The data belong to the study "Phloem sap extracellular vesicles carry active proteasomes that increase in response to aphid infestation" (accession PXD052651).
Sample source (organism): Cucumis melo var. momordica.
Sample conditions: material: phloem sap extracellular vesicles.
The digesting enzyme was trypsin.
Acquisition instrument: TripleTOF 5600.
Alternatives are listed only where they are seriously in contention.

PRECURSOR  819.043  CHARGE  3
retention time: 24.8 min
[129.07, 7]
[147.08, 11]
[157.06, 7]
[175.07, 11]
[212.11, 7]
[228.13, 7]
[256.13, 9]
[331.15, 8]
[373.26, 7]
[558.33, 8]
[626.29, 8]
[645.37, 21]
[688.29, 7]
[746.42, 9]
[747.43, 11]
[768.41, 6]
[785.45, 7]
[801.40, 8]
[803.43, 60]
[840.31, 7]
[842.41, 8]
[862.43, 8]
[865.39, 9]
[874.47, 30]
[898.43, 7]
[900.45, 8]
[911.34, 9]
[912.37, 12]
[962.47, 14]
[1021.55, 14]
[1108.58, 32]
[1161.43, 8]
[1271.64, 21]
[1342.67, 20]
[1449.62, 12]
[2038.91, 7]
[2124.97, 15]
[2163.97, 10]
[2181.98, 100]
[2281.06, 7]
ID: SSVGSDAQEDHAYSFAGTSNAVVR
P(correct): 99%
Modified residues: none; Molecular formula: C102H155N31O40; Calculated mass: 2454.1048 Da; Bonds covered: 13 of 23; Stretches of unproven order: S5-H11, N20-A21, V22-R24
Labelled peaks: 2181.98 -> y21 | 803.43 -> y8 | 1108.58 -> y11 | 874.47 -> y9 | 1271.64 -> y12 | 645.37 -> y6 | 1342.67 -> y13 | 2124.97 -> y20 | 1021.55 -> y10 | 147.08 -> a2 | 175.07 -> b2 | 2163.97 -> y21-18 | 256.13 -> b3-18 | 746.42 -> y7 | 558.33 -> y5 | 2281.06 -> y22 | 129.07 -> internal AG | 157.06 -> b2-18 | 373.26 -> y3